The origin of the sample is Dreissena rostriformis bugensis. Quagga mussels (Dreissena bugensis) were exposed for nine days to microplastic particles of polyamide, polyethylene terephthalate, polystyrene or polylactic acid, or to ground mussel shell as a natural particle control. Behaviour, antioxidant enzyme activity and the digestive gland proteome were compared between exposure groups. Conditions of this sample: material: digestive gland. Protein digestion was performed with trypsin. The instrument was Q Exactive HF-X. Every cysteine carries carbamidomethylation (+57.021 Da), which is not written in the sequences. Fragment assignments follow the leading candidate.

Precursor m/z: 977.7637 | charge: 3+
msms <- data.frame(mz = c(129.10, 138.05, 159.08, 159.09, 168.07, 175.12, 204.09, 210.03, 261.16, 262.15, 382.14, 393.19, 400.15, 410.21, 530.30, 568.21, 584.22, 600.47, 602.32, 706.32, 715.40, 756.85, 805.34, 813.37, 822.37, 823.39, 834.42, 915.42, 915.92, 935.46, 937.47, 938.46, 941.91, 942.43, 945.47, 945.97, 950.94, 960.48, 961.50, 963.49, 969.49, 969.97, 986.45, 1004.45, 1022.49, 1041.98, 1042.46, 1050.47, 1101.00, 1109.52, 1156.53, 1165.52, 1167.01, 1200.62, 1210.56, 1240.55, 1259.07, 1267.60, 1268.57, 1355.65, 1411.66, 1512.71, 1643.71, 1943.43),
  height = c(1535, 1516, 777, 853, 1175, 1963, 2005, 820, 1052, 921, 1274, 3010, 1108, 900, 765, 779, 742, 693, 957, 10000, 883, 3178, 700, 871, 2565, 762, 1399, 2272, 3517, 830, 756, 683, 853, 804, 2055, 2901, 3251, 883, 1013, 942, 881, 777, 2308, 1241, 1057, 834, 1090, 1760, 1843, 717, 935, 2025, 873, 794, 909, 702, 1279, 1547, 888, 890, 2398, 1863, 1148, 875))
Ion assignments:
- y1 +R, 175.12
- y2 +S, 262.15
- y3 +M, 393.19
- y6 +PTD, 706.32
- y7 +K, 834.42
- y8 +T, 935.46
- y9 +S, 1022.49
- y10 +S, 1109.52
- y11 +T, 1210.56
- y12 +G, 1267.60
- y14 +GS, 1411.66
- y15 +T, 1512.71
- y15^2, 756.85
- y16 +M, 1643.71
- y16^2, 822.37
- y17^2 +W, 915.42
- y18^2 +A, 950.94
- y19^2 +A, 986.45
- y20^2 +Q, 1050.47
- y21^2 +T, 1101.00
- y22^2 +E, 1165.52
- b2 +GT, 159.08
- y16-H2O^2, 813.37
- y18-H2O^2, 941.91
- y18-NH3^2, 942.43
- y20-NH3^2, 1041.98
- y22-H2O^2, 1156.53
- b5-NH3, 400.15
- immonium W, 159.09
- y17^2 13C, 915.92
Interpretation: GTSGNGQETQAAWMTGSGTSSTKPTDMSR
Estimated probability: 99%
Next best: n/a
Molecular formula: C116H187N37O48S2; Precursor mass error: -2.7 ppm; Intensity explained: 61%; Bond coverage: 20 of 28; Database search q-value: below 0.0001; Protein match: Uncharacterized protein (DPMN_051095, A0A9D4HNP4); Residues: 50-78; Measured neutral mass: 2930.269 Da; Order taken from the database: G1-T2, S3-Q7, G16-S17, P24-D26